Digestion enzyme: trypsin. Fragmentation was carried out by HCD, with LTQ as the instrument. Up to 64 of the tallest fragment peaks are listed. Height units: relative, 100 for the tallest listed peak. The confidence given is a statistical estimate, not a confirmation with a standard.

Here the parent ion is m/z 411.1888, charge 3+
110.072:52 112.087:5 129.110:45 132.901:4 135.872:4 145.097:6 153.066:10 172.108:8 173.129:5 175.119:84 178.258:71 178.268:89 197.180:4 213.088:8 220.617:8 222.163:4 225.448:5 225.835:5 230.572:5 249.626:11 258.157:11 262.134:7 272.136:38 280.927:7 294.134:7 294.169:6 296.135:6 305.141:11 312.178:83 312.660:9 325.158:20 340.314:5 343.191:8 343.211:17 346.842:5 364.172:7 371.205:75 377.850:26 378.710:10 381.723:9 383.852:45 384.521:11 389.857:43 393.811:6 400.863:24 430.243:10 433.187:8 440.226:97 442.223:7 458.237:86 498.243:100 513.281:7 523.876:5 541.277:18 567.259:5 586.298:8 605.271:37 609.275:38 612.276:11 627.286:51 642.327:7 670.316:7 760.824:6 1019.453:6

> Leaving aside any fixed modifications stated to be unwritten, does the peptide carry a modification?
Yes, the peptide bears oxidation on M5.

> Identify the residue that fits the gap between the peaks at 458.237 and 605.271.
For a gap of 147.034, the match is methionine (M) with oxidation, with residue mass 147.035.

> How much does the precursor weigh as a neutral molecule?
The calculation (m/z − 1.00728) × 3 returns 1230.545 Da.

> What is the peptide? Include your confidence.
* RDVSM[+15.9949]EGEHR (0.99)

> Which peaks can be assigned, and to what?
110.072	imm. H
112.087	imm. R-NH3
175.119	y1
220.617	b4-H2O(2+)
249.626	y4(2+)
272.136	b2
294.134	b5-H2O(2+)
294.169	y2-H2O
305.141	y5-H2O(2+)
312.178	y2
343.211	a3
371.205	b3
389.857	p-CH4SO(3+)
430.243	a4
440.226	b4-H2O
458.237	b4
498.243	y4
541.277	b5-CH4SO
605.271	b5
609.275	y5-H2O
627.286	y5
670.316	b6-CH4SO

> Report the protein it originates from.
phosphoenolpyruvate--protein phosphotransferase (ptsP, Q2K3T0), residues 239 to 248.

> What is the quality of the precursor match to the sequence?
The calculated m/z equals 411.1877; accordingly, the error equals +2.8 ppm.